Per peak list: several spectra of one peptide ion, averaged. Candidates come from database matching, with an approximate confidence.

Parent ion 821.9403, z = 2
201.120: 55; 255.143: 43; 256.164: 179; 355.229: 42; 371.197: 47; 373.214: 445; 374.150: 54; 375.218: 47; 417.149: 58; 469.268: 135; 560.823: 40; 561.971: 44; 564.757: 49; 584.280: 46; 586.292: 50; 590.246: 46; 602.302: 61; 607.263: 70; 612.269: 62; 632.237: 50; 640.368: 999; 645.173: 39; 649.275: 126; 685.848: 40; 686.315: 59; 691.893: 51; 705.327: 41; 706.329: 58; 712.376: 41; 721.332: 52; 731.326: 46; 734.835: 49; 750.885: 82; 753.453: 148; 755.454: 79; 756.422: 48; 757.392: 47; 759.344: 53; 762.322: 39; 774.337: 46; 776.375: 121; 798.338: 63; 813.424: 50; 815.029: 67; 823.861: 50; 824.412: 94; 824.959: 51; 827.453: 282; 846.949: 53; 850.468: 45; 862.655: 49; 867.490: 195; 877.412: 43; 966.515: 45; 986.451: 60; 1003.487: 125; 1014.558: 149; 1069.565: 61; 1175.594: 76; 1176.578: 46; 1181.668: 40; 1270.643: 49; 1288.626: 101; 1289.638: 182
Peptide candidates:
1. AALVNC(cam)FNLPGLPTR (secure)
Modifications: carbamidomethylation on C6
Molecular formula: C73H119N21O20S
Calculated monoisotopic mass: 1641.8661 Da
Share of listed intensity explained: 50%
Bond coverage: 9 of 14
Order not shown by the fragments: P10-L12, P13-R15
Fragment matches: y6 = 640.37, y3 = 373.21, y8 = 867.49, b3 = 256.16, y9 = 1014.56, y7 = 753.45, b5 = 469.27, b9 = 1003.49, y11 = 1288.63, y13^2 = 750.89, b6-17 = 612.27, internal VNC(cam) = 374.15, b7-17 = 759.34, precursor-17^2 = 813.42, b12 = 1270.64, y8-17 = 850.47, b4 = 355.23

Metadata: The sample analysed here came from Zea mays. Fragmentation method: CID.